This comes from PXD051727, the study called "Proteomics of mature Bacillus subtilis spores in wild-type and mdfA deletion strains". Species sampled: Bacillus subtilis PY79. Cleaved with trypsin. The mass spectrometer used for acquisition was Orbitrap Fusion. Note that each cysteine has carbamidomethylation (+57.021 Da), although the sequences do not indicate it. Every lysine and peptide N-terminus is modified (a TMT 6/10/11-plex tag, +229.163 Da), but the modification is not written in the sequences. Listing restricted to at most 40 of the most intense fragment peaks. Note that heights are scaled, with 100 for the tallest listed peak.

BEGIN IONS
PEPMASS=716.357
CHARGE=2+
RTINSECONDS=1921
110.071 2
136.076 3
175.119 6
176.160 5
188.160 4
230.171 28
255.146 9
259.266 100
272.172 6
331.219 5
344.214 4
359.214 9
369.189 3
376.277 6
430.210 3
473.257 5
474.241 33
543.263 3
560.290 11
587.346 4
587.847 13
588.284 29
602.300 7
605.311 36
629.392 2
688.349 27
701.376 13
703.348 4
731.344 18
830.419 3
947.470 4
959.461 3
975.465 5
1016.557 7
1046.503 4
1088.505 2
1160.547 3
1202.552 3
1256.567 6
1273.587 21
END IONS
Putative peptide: NEEEPFANPR
Chance of being right: 99%
Monoisotopic mass: 1430.6993 Da
Share of listed intensity explained: 29%
Backbone bonds with an ion: 8 of 9
Order not shown by the fragments: P5-F6
Peak annotations:
m/z 175.12: y1
m/z 230.17: cleaved tag
m/z 255.15: y2-NH3
m/z 272.17: y2
m/z 344.21: b1
m/z 369.19: y3-NH3
m/z 430.21: internal-PFAN
m/z 473.26: b2
m/z 602.30: b3
m/z 701.38: y6
m/z 703.35: a4
m/z 731.34: b4
m/z 830.42: y7
m/z 947.47: a6
m/z 959.46: y8
m/z 975.47: b6
m/z 1046.50: b7
m/z 1088.51: y9
m/z 1160.55: b8